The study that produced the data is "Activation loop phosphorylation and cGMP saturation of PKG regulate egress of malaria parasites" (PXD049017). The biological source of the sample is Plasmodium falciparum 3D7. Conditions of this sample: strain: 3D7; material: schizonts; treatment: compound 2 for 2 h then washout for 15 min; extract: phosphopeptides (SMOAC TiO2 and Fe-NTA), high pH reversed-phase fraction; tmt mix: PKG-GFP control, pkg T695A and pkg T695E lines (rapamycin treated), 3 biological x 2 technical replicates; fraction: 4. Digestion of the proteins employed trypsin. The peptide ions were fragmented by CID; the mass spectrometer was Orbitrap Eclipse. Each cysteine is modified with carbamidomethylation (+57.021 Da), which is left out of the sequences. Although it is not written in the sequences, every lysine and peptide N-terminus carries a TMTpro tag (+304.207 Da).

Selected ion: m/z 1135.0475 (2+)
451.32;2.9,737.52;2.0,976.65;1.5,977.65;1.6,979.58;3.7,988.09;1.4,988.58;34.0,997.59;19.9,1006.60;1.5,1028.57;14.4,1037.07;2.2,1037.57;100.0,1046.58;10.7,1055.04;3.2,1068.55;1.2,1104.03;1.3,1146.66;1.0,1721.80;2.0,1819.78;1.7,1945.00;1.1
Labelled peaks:
y1 451.32
b1 737.52
b4-H3PO4 13C 977.65
b4-H3PO4 976.65
ID: KGS(ph)IAS(ph)S(ph)SHDK [25%]; KGS(ph)IAS(ph)SS(ph)HDK [20%]; KGS(ph)IASS(ph)S(ph)HDK [20%]; KGSIAS(ph)S(ph)S(ph)HDK [5%]; another sequence or form [30%]
These differ only in where the modification sits.
Precursor neutral mass: 2268.080 Da